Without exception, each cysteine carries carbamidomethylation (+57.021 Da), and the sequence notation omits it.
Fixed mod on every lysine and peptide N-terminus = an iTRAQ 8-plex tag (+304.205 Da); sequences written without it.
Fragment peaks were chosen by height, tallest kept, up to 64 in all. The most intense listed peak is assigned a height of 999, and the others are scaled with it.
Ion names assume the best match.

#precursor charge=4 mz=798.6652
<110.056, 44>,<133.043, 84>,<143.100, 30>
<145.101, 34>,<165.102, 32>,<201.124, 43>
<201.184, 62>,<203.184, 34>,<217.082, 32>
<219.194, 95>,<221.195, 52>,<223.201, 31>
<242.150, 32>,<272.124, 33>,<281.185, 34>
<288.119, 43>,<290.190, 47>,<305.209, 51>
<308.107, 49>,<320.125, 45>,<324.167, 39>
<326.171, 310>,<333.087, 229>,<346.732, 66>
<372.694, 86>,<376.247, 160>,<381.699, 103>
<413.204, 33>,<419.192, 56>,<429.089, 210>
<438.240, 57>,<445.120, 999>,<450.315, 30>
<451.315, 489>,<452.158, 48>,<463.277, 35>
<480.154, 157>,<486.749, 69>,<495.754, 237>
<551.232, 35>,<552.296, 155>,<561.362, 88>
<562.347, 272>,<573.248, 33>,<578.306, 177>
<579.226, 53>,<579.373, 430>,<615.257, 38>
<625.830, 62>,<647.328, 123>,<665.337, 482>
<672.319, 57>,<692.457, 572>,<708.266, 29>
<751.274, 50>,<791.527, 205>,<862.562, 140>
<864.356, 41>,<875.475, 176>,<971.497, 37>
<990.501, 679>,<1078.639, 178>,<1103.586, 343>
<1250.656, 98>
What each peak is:
- 133.04: imm. C(cam)
- 201.12: internal IS
- 217.08: internal SE
- 242.15: internal IQ
- 272.12: internal VGD
- 288.12: internal SEA
- 290.19: y2++
- 305.21: whole tag
- 308.11: internal FC
- 320.13: internal GDF
- 326.17: internal PID
- 333.09: internal CGD
- 346.73: y3++
- 376.25: b1
- 413.20: internal DSPI
- 419.19: internal GDFV
- 451.32: y1
- 463.28: b2
- 480.15: internal FCGD
- 561.36: y2-H2O
- 562.35: y2-NH3
- 578.31: b3
- 579.37: y2
- 647.33: b4-H2O
- 665.34: b4
- 692.46: y3
- 791.53: y4
- 862.56: y5
- 875.48: b6
- 971.50: y15++
- 990.50: b7
- 1078.64: y7
- 1103.59: b8
- 1250.66: b9
Peptide candidates:
* ASDSPIDLFCGDFVGDISEAVIQK [very high]
Elemental formula: C127[13C]14H223N33[15N]2O46S
Calculated mass: 3190.6318 Da
Error: -0.0 ppm
Cleavages seen: 14 of 23
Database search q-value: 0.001
Protein: Guanine deaminase (Gda, Q9WTT6)

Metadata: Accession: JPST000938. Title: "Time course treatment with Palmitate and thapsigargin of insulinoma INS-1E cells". The material is from Rattus rattus. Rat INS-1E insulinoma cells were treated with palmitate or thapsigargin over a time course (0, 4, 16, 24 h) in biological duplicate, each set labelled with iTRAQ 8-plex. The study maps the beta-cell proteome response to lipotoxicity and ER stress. Sample details: material: INS-1E insulinoma cells; strain: INS-1E. Proteolytic enzyme: trypsin. The measurements used LTQ Orbitrap Velos as the mass spectrometer and HCD for fragmentation.